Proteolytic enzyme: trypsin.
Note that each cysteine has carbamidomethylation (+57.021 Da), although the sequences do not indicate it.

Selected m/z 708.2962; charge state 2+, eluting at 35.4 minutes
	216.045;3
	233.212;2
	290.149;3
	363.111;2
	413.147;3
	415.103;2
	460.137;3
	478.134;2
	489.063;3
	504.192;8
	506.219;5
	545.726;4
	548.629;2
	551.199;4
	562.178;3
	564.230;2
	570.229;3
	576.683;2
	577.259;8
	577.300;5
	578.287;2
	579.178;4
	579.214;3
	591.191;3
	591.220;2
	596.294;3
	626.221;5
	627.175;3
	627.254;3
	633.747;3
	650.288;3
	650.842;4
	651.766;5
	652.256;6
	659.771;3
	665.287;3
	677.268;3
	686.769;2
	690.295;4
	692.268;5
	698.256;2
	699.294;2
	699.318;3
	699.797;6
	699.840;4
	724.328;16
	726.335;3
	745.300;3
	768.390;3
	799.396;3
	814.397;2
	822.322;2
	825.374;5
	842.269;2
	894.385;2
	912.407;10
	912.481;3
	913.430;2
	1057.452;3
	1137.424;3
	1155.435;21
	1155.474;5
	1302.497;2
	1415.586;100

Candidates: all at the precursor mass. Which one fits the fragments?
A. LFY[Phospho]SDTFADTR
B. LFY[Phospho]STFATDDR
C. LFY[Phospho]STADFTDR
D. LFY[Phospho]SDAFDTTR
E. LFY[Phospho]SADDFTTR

LFY[Phospho]STFATDDR, option B. b and y ions that find a matching peak: 7 for A, 12 for B, 10 for C, 7 for D and 7 for E.

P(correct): 99%
Fragment annotation: 290.149 -> y2, 478.134 -> int. FY[Phospho]S, 504.192 -> b3, 506.219 -> y4, 577.259 -> y5, 591.220 -> b4, 651.766 -> y10(2+), 692.268 -> b5, 699.294 -> prec-H2O(2+), 724.328 -> y6, 825.374 -> y7, 894.385 -> y8-H2O, 912.407 -> y8, 1137.424 -> y9-H2O, 1155.435 -> y9, 1302.497 -> y10, 1415.586 -> prec